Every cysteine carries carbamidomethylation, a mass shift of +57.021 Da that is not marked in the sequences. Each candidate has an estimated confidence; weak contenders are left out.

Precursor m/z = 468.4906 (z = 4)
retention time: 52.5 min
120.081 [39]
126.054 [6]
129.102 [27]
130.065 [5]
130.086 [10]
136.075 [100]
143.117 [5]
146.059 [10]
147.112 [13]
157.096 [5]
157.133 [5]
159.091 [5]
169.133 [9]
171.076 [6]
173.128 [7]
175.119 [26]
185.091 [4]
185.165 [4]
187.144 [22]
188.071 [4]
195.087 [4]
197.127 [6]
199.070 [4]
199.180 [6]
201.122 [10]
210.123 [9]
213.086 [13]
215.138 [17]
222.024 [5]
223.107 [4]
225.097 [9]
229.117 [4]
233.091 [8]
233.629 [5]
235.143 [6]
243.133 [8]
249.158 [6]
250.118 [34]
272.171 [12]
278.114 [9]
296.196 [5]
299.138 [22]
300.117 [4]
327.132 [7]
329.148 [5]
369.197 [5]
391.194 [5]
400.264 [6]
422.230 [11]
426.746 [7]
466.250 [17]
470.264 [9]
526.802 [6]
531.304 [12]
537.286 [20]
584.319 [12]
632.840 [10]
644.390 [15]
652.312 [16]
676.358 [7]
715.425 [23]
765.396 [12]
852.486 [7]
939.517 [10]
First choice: NYIESPDLSHALMKPR
Probability correct: 99%
Mods: none
Molecular formula: C82H131N23O25S
Monoisotopic mass: 1869.9407 Da
Mass error: -4.0 ppm
Share of listed intensity explained: 54%
Protein match: Centrosomal protein 192 (Cep192, E9Q4Y4)
Position in protein: 105-120
Order taken from the database: N1-Y2
Peak annotations:
imm. Y 136.075
a2 250.118
y1 175.119
y6 715.425
internal IE-28 215.138
y5 644.390
internal PD 213.086
y2 272.171
y10^2 584.319
y4 531.304
y11^3 422.230
y8 939.517
internal LS 201.122
y11^2 632.840
y8^2 470.264
internal SH 225.097
b2 278.114
internal IE 243.133
internal LS-28 173.128
y7^2 426.746
y7 852.486
y12^2 676.358
y3 400.264
y9^2 526.802
internal SP-28 157.096
b3 391.194
internal DL 229.117
internal SP 185.091
internal SPD 300.117
Likely interfering peptide: YYVTIIDAPGHR (3+), giving b2 327.132, y3 369.197, y4 466.250, y5 537.286, y6 652.312, y7 765.396

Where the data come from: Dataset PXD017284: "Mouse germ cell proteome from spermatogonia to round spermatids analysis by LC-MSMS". This one is from Mus musculus. Proteolysis was carried out with trypsin. Spectra were acquired by HCD fragmentation; the instrument was Q Exactive HF.